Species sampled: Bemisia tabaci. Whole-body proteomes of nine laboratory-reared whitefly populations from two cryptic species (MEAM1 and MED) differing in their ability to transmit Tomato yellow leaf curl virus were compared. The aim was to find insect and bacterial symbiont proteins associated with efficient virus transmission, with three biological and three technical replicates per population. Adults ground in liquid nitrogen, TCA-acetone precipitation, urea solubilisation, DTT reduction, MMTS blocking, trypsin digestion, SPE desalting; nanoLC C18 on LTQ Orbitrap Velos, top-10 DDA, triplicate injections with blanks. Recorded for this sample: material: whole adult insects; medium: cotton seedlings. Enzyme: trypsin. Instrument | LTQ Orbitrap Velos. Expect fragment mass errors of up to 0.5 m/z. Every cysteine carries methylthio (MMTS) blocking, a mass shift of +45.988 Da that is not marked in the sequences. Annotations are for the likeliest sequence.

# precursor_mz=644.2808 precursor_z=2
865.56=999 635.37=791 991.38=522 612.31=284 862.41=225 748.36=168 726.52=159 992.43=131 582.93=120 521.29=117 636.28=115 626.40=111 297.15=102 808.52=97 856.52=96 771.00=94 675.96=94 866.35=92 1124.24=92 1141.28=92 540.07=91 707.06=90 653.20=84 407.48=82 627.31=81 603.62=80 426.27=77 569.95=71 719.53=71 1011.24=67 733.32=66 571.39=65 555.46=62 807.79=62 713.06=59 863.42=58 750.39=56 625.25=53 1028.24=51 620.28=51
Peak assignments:
  521.29 y4
  748.36 y6
  862.41 y7
  991.38 y8
  569.95 y9++
  297.15 b2
  540.07 b4
  653.20 b5
  1028.24 b8
  1141.28 b9
  1011.24 b8-NH3
  625.25 a5
  863.42 y7 iso1
  992.43 y8 iso1
Best hit: CM[+15.9949]ENINNFLK [0.99]
PTMs: oxidation on M2; Calculated mass: 1286.5458 Da; Precursor error: +1.0 ppm; Observed mass: 1286.547 Da; Stretches of unproven order: N7-F8